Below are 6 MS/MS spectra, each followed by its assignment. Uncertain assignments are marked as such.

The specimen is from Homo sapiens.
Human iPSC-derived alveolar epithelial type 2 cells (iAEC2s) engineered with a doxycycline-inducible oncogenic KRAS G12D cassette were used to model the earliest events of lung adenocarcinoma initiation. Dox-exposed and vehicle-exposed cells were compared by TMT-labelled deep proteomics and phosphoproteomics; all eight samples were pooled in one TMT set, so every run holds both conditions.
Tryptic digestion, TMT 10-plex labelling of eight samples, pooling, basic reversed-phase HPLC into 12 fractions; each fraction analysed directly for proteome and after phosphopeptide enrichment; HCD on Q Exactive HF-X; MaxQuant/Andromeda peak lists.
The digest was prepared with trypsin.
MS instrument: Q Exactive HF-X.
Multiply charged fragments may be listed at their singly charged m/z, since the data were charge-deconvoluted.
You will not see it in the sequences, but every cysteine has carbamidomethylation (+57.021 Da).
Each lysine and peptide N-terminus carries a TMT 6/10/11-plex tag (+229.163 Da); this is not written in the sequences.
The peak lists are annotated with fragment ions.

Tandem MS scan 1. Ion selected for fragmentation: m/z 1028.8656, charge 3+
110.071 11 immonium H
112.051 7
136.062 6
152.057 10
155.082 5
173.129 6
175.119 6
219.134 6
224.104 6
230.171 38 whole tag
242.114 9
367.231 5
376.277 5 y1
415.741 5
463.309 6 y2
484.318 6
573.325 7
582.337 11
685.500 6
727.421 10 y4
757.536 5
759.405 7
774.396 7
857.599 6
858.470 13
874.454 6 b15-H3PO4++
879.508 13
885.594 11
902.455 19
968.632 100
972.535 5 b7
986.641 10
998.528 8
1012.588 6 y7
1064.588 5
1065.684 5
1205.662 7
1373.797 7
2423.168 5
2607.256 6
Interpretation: LSQNSVNLS(+79.97)PSSHANNLSVVTYSK
Assignment confidence: 0.60
Other possibilities: LSQNSVNLSPSS(+79.97)HANNLSVVTYSK, 0.15; LSQNSVNLSPS(+79.97)SHANNLSVVTYSK, 0.10
The doubt is over which residue is modified.

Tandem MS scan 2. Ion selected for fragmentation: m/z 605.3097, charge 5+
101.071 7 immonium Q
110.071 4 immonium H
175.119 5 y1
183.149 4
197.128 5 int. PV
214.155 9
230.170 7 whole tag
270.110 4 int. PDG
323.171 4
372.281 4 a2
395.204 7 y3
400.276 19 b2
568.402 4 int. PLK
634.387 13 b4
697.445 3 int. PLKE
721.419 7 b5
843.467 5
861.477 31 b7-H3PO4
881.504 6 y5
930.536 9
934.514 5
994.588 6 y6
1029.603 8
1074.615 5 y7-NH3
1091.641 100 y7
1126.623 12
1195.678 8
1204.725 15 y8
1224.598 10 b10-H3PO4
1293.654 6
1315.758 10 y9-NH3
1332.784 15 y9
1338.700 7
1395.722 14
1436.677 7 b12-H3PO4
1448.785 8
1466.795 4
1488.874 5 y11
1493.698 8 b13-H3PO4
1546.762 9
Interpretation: GIPHSAS(+79.97)PVS(+79.97)PDGVQIPLKEYGR
Assignment confidence: 0.98
PTMs: phosphorylation on S7 and phosphorylation on S10
Chemical formula: C123[13C]8H212N32[15N]2O43P2

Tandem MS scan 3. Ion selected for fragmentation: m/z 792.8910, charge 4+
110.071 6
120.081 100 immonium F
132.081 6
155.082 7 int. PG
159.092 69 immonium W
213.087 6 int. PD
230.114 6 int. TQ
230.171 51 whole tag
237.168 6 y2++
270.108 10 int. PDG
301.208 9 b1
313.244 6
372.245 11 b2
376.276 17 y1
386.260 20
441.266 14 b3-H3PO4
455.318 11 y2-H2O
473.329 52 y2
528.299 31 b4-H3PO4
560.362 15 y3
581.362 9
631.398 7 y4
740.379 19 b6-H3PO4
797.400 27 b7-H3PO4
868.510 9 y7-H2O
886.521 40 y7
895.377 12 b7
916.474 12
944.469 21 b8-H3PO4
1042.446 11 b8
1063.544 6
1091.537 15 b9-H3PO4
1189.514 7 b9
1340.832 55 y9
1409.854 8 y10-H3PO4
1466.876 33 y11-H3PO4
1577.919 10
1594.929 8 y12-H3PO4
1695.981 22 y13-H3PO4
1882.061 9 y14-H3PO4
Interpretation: AAS(+79.97)SPDGFFWTQGS(+79.97)PKPGTASPK
Assignment confidence: 0.65
Other possibilities: AASS(+79.97)PDGFFWTQGS(+79.97)PKPGTASPK, 0.30
The doubt is over which residue is modified.

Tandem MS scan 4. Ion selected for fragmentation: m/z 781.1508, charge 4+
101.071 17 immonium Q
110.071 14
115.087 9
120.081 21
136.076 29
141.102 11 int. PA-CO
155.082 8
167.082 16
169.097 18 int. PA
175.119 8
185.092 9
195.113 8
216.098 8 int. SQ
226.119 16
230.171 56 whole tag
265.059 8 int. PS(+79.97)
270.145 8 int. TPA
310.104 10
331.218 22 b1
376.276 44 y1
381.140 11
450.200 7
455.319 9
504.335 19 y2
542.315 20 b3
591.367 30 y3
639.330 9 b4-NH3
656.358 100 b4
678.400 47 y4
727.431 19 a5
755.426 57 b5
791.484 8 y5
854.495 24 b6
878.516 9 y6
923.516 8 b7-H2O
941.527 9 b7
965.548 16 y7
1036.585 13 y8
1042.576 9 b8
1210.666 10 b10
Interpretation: TPNNVVSTPAPS(+79.97)PDASQLASSLSSQK
Assignment confidence: 0.80
Other possibilities: TPNNVVSTPAPSPDAS(+79.97)QLASSLSSQK, 0.15
The doubt is over which residue is modified.

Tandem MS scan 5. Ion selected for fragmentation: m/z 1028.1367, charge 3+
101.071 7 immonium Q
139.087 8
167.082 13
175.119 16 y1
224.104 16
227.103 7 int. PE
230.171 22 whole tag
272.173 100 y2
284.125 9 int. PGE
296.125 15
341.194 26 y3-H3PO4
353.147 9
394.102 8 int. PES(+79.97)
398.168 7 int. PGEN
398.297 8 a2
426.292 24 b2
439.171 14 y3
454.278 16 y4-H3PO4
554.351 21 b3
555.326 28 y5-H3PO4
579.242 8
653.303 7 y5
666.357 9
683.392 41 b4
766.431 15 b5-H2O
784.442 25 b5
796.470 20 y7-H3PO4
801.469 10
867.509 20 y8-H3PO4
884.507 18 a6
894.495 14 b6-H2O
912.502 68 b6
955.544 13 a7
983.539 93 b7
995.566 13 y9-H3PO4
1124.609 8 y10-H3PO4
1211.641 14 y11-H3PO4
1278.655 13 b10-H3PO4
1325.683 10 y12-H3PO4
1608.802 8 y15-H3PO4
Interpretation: PVQETQAPES(+79.97)PGENSEQALQTLS(+79.97)PR
Assignment confidence: 0.99
PTMs: phosphorylation on S10 and phosphorylation on S23
Chemical formula: C120[13C]4H203N34[15N]O52P2

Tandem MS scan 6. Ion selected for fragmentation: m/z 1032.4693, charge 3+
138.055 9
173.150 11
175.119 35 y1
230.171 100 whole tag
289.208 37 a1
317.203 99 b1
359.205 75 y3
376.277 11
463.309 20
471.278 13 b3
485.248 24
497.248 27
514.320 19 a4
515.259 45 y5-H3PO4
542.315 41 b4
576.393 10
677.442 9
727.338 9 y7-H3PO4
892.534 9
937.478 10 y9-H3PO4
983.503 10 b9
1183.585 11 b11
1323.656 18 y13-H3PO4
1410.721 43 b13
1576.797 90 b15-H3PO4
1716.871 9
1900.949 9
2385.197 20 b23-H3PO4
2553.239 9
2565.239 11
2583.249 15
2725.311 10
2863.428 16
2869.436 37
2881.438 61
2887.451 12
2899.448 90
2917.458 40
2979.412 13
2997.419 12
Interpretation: SPGAPSAGEAEARPS(+79.97)PSTTPLPDSS(+79.97)PSR
Assignment confidence: 0.85
Other possibilities: SPGAPSAGEAEARPS(+79.97)PSTTPLPDS(+79.97)SPSR, 0.05
The doubt is over which residue is modified.
PTMs: phosphorylation on S15 and phosphorylation on S25
Chemical formula: C120[13C]4H202N35[15N]O52P2